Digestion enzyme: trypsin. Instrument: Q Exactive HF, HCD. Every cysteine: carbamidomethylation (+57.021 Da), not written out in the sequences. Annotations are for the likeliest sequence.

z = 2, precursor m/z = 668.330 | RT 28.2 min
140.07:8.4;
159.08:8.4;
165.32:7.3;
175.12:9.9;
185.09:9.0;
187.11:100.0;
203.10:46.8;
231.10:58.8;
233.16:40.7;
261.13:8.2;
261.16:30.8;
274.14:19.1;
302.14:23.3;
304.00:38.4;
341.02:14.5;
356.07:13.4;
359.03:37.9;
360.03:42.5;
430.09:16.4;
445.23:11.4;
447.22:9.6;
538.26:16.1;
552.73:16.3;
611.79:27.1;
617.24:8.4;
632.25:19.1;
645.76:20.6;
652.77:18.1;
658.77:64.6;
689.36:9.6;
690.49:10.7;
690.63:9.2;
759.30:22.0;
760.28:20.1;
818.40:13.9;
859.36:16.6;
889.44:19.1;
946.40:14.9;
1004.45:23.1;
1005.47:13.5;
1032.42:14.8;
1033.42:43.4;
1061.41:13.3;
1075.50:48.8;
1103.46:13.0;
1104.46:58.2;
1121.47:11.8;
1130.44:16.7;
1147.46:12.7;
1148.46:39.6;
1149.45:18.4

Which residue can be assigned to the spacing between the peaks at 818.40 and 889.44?
The two peaks differ by 71.04; this matches alanine (A), residue mass 71.04.

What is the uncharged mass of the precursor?
Computed: 1334.645 Da. Method: (m/z − 1.00728) × 2.

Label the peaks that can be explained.
y1	175.12
y5	689.36
y6	818.40
y7	889.44
y7 2+	445.23
y9	1075.50
y9 2+	538.26
y10 2+	611.79
b2	261.16
b4	447.22
a2	233.16

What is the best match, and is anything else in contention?
LFADAEEEQKR (secure, 99%)

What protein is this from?
N-ethylmaleimide-sensitive factor b isoform X1 (nsfb, A0ACD6B677), residues 305 to 315; the same sequence is also encoded elsewhere (other genes: 1).